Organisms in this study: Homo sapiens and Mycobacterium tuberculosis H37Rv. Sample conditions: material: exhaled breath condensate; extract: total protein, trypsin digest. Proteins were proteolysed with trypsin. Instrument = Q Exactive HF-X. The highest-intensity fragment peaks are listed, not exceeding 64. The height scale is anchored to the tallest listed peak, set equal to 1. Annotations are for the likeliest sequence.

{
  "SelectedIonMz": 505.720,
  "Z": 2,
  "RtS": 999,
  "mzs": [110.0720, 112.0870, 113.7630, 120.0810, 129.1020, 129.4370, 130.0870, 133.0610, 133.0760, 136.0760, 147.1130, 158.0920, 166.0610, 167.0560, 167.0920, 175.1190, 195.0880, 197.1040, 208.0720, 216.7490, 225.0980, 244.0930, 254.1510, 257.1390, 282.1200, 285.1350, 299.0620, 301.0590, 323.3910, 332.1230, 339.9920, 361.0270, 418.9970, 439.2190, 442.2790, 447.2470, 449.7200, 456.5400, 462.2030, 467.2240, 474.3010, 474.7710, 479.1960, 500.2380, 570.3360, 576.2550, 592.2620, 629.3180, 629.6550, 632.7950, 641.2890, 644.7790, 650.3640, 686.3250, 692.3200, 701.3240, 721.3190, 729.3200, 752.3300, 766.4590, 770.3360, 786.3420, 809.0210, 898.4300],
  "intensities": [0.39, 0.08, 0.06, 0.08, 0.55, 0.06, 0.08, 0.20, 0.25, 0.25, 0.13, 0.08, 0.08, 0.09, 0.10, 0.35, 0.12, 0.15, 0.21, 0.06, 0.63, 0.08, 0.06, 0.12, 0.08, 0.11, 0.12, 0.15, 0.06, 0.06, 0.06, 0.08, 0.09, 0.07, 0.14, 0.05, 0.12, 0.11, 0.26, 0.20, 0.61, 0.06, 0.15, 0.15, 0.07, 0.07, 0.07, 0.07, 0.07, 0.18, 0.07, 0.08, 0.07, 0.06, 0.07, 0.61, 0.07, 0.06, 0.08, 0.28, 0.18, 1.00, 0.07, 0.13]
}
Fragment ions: 110.0720 [imm H], 112.0870 [imm R-17], 120.0810 [imm F], 136.0760 [imm Y], 158.0920 [y1-17], 175.1190 [y1], 197.1040 [a2], 225.0980 [b2], 282.1200 [b3], 462.2030 [y7^2], 467.2240 [y3], 729.3200 [y5], 786.3420 [y6]
Top hit: SHGFDYER [95%]
PTMs: none
Theoretical neutral mass: 1009.4254 Da
Cleavages seen: 5 of 7
Precursor neutral mass: 1009.425 Da
Stretches of unproven order: F4-D5, Y6-E7